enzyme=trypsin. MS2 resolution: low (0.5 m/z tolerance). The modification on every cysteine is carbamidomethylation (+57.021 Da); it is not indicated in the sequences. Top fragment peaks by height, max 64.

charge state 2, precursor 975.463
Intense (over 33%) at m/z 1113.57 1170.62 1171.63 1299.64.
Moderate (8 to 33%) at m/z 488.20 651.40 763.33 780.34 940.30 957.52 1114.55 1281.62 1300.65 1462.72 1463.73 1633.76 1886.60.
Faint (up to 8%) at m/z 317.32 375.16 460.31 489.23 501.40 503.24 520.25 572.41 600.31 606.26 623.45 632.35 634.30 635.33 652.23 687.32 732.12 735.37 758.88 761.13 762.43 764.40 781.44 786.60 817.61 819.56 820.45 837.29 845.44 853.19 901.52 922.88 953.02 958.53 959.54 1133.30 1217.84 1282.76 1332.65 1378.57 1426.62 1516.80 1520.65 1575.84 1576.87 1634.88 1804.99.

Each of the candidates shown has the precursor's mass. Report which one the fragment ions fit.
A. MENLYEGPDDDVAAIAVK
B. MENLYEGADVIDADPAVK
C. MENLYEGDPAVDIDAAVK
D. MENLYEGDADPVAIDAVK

The answer is A, MENLYEGPDDDVAAIAVK. The b and y ions that match come to 20 for A, 15 for B, 16 for C and 14 for D.

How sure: confident
Assigned peaks:
  317.32 y3
  375.16 b3
  460.31 a4
  488.20 b4
  489.23 b4 M+1
  501.40 y5
  572.41 y6
  634.30 b5-NH3
  635.33 b5-NH3 M+1
  651.40 b5
  652.23 b5 M+1
  732.12 y14²⁺
  762.43 b6-H2O
  763.33 b6-NH3
  764.40 b6-NH3 M+1
  780.34 b6
  781.44 b6 M+1
  786.60 y8
  820.45 b7-NH3
  837.29 b7
  845.44 y16²⁺
  901.52 y9
  1113.57 y11
  1114.55 y11 M+1
  1170.62 y12
  1171.63 y12 M+1
  1281.62 y13-H2O
  1282.76 y13-H2O M+1
  1299.64 y13
  1300.65 y13 M+1
  1378.57 b12
  1462.72 y14
  1463.73 y14 M+1
  1520.65 b14
  1575.84 y15
  1576.87 y15 M+1
  1633.76 b15
  1634.88 b15 M+1